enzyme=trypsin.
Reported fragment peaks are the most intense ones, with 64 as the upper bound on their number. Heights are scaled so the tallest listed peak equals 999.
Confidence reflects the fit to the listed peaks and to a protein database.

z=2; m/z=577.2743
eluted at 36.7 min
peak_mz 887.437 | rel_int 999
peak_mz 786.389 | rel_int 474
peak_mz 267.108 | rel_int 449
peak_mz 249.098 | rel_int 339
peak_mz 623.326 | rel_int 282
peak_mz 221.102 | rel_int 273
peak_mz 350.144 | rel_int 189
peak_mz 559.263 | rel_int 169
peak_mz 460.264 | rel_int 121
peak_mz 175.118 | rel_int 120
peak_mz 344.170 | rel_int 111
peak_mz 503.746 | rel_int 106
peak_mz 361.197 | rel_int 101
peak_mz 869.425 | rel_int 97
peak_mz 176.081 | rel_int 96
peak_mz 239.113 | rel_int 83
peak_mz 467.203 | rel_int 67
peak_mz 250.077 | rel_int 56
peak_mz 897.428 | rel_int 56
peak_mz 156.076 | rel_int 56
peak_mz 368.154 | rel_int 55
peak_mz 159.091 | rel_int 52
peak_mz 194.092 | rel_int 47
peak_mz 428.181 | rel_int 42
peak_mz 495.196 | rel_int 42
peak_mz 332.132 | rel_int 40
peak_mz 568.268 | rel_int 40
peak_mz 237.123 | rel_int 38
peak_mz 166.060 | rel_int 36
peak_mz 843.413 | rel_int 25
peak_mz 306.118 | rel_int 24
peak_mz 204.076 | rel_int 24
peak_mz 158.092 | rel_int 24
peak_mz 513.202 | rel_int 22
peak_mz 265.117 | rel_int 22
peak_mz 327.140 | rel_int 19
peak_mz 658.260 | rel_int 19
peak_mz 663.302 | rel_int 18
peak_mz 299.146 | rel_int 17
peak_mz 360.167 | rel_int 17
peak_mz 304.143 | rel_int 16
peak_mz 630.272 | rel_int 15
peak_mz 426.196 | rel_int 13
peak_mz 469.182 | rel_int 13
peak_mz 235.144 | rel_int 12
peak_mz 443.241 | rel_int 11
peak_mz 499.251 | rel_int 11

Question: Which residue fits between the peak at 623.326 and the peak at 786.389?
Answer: Subtraction gives 163.063, which matches the residue mass of tyrosine (Y) (163.063).

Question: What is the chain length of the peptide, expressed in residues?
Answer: Residues: 8.

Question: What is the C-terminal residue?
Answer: Arginine, i.e. R.

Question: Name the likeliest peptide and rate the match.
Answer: EHTYYVWR (very high, 99%)

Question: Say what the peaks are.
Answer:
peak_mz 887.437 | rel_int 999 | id y6
peak_mz 786.389 | rel_int 474 | id y5
peak_mz 267.108 | rel_int 449 | id b2
peak_mz 249.098 | rel_int 339 | id b2-18
peak_mz 623.326 | rel_int 282 | id y4
peak_mz 221.102 | rel_int 273 | id ?
peak_mz 350.144 | rel_int 189 | id b3-18
peak_mz 559.263 | rel_int 169 | id ?
peak_mz 460.264 | rel_int 121 | id y3
peak_mz 175.118 | rel_int 120 | id y1
peak_mz 344.170 | rel_int 111 | id y2-17
peak_mz 503.746 | rel_int 106 | id y7-18^2
peak_mz 361.197 | rel_int 101 | id y2
peak_mz 869.425 | rel_int 97 | id y6-18
peak_mz 176.081 | rel_int 96 | id ?
peak_mz 239.113 | rel_int 83 | id a2
peak_mz 467.203 | rel_int 67 | id ?
peak_mz 250.077 | rel_int 56 | id ?
peak_mz 897.428 | rel_int 56 | id ?
peak_mz 156.076 | rel_int 56 | id ?
peak_mz 368.154 | rel_int 55 | id b3
peak_mz 159.091 | rel_int 52 | id imm W
peak_mz 194.092 | rel_int 47 | id ?
peak_mz 428.181 | rel_int 42 | id int(TYY)
peak_mz 495.196 | rel_int 42 | id ?
peak_mz 332.132 | rel_int 40 | id ?
peak_mz 568.268 | rel_int 40 | id precursor-18^2
peak_mz 237.123 | rel_int 38 | id int(TY-28)
peak_mz 166.060 | rel_int 36 | id ?
peak_mz 843.413 | rel_int 25 | id ?
peak_mz 306.118 | rel_int 24 | id ?
peak_mz 204.076 | rel_int 24 | id ?
peak_mz 158.092 | rel_int 24 | id y1-17
peak_mz 513.202 | rel_int 22 | id b4-18
peak_mz 265.117 | rel_int 22 | id int(TY)
peak_mz 327.140 | rel_int 19 | id ?
peak_mz 658.260 | rel_int 19 | id ?
peak_mz 663.302 | rel_int 18 | id ?
peak_mz 299.146 | rel_int 17 | id ?
peak_mz 360.167 | rel_int 17 | id ?
peak_mz 304.143 | rel_int 16 | id ?
peak_mz 630.272 | rel_int 15 | id ?
peak_mz 426.196 | rel_int 13 | id ?
peak_mz 469.182 | rel_int 13 | id ?
peak_mz 235.144 | rel_int 12 | id ?
peak_mz 443.241 | rel_int 11 | id y3-17
peak_mz 499.251 | rel_int 11 | id ?

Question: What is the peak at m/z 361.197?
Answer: What appears at m/z 361.197 is y2, namely the last 2 residues (WR), charge 1+.

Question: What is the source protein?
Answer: Protein RRC1-like (At5g10800, F4KIA8), residues 375 to 382; number of other genes with the same peptide: 4.

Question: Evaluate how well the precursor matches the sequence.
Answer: A theoretical m/z of 577.2749 puts the error at -1.0 ppm.